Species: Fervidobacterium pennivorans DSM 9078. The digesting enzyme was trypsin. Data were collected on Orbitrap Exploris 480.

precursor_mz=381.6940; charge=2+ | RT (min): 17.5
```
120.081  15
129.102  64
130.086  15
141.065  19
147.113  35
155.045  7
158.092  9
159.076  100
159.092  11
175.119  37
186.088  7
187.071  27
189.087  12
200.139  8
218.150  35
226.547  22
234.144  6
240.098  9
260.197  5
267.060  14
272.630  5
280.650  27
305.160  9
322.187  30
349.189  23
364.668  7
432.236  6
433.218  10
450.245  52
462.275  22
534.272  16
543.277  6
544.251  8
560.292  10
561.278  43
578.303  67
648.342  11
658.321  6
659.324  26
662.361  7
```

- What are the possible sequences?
  NGEIMAK
Probability: 99%

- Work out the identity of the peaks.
  129.102: y1-H2O+
130.086: y1-NH3+
147.113: y1+
155.045: b2-NH3+
200.139: y2-H2O+
218.150: y2+
349.189: y3+
462.275: y4+
648.342: y6+

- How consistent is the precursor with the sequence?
  The computed m/z is 381.6944; the error is therefore -1.0 ppm.

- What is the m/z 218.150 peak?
  For m/z 218.150, the assignment is y2+: the last 2 residues (AK), charge 1+.

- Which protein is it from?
  Nucleoside-diphosphate sugar epimerase (Ferpe_1332, H9UD16), residues 181 to 187.

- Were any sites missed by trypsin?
  Missed cleavages: none.